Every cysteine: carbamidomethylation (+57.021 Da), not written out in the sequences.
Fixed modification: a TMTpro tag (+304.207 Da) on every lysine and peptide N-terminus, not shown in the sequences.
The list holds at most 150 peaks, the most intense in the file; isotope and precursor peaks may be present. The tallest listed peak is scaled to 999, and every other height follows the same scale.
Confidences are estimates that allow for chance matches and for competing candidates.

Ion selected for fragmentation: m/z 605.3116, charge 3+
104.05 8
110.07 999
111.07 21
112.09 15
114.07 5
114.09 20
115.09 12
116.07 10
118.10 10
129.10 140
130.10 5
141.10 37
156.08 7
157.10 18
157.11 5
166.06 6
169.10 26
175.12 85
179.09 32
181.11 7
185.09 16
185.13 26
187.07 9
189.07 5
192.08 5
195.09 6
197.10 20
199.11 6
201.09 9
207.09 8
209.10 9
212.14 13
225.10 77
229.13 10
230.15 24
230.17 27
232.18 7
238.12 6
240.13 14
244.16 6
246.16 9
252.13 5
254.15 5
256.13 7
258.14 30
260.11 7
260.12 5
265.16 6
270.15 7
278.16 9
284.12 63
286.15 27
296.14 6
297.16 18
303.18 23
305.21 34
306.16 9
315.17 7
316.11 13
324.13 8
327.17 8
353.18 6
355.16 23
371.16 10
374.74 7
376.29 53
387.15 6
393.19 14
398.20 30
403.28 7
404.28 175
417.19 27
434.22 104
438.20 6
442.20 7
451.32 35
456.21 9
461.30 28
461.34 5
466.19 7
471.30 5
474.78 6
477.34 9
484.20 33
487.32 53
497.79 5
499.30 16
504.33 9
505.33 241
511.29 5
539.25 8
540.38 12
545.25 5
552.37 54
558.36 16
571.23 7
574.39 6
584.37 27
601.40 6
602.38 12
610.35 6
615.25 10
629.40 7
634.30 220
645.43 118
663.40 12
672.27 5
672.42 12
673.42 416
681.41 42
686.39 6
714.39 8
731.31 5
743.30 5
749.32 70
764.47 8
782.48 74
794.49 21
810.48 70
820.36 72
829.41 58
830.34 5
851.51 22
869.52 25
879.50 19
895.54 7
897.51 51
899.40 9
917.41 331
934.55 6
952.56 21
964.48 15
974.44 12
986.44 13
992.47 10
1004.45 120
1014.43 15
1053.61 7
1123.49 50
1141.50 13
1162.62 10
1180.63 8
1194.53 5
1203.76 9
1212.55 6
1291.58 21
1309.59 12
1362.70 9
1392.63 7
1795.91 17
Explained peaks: y1+ at 175.12 | y2+ at 246.16 | y3+ at 303.18 | y4+ at 434.22 | y6+ at 634.30 | y7+ at 749.32 | y8+ at 820.36 | y9+ at 917.41 | y10+ at 1004.45 | y11+ at 1141.50 | y12+ at 1212.55 | y13+ at 1309.59 | b1+ at 404.28 | b2+ at 505.33 | b3+ at 602.38 | b4+ at 673.42 | b5+ at 810.48 | b6+ at 897.51 | b7++ at 497.79 | b9+ at 1180.63 | y1-H2O+ at 157.11 | y2-NH3+ at 229.13 | y3-NH3+ at 286.15 | y4-NH3+ at 417.19 | y5-H2O+ at 545.25 | y7-H2O+ at 731.31 | y9-H2O+ at 899.40 | y10-H2O+ at 986.44 | y11-H2O+ at 1123.49 | y12-H2O+ at 1194.53 | y13-H2O+ at 1291.58 | y14-H2O+ at 1392.63 | b2-H2O+ at 487.32 | b3-H2O+ at 584.37 | b6-H2O+ at 879.50 | b9-H2O+ at 1162.62 | b11-H2O+ at 1362.70 | a1+ at 376.29 | a2+ at 477.34 | a3+ at 574.39 | a4+ at 645.43 | a5+ at 782.48 | a6+ at 869.52 | int PA-CO at 141.10 | int SP-CO at 157.10 | int PA at 169.10 | int AH-CO at 181.11 | int SP at 185.09 | int AD at 187.07 | int MG at 189.07 | int HS-CO at 197.10 | int TP at 199.11 | int AE at 201.09 | int HS-H2O at 207.09 | int AH at 209.10 | int HS at 225.10 | int SPA-H2O at 238.12 | int TPA-H2O at 252.13 | int SPA at 256.13 | int MGA at 260.11 | int TPA at 270.15 | int PAD at 284.12 | int AHS at 296.14 | int PAH at 306.16 | int DAE at 316.11 | int PADA at 355.16 | int SPAD at 371.16 | int ADAE at 387.15 | int PAHS at 393.19 | int PADAE at 484.20 | int PADAEM at 615.25 | Imm-M at 104.05 | Imm-H at 110.07 | Imm-R-NH3 at 112.09 | whole tag at 305.21 | Imm-H 13C at 111.07
Assignment: VTPAHSPADAEMGAR
Probability: 99%
Modifications: only the fixed ones; Chemical formula: C70[13C]7H125N21[15N]2O25S; Theoretical neutral mass: 1812.9113 Da; Error: +0.9 ppm; Bonds covered: 13 of 14; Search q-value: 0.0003; Protein: Valine--tRNA ligase, mitochondrial (VARS2, Q5ST30); Species: Homo sapiens; Precursor neutral mass: 1812.913 Da; Stretches of unproven order: A10-E11

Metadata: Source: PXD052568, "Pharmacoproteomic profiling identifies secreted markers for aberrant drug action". The sample was sourced from Homo sapiens. Digest: trypsin.